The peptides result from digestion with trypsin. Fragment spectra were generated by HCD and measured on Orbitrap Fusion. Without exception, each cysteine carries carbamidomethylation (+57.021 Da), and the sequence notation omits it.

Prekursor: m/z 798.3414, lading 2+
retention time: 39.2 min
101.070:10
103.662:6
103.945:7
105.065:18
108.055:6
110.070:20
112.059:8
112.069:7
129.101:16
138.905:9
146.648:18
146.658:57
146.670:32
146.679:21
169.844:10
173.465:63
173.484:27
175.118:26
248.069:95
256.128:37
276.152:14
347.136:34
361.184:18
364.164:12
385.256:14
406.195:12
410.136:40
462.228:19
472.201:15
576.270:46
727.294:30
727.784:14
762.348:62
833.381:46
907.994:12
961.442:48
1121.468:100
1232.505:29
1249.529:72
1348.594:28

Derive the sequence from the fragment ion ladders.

The precursor, m/z 798.3414 with charge state 2+, has neutral mass 1594.668 Da.

y series, C-terminal residue first, counted from water plus a proton (19.018):
y1 175.118: +156.100 = R
y? 361.184: +186.066 = a gap, perhaps W, or A + D, or E + G
y? 462.228: +101.044 = T
y? 576.270: +114.042 = N
y? 762.348: +186.078 = W
y? 833.381: +71.033 = A
y? 961.442: +128.061 = Q
y? 1121.468: +160.026 = C(+57.02)
y? 1249.529: +128.061 = Q
y? 1348.594: +99.065 = V
From the end of the y ladder to the whole peptide (MH+): 247.08 = a gap, perhaps C(+57.02) + S

b ions, from the N-terminus, starting at a proton (1.007):
b2 248.069: +247.062 = a gap, perhaps C(+57.02) + S
b3 347.136: +99.067 = V

Sequence with mass gaps: <247.062>VQCQAWNT<186.066>R.

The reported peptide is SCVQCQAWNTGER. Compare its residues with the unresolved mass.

247.062 = SC(cam) (calculated 247.063)
186.066 = GE (calculated 186.064)
Its calculated mass is 1594.662 Da, and the precursor gives 1594.668.

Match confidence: secure
Marked peaks: 101.070 imm(Q), 175.118 y1, 248.069 b2, 347.136 b3, 361.184 y3, 462.228 y4, 576.270 y5, 762.348 y6, 833.381 y7, 961.442 y8, 1121.468 y9, 1232.505 y10-NH3, 1249.529 y10, 1348.594 y11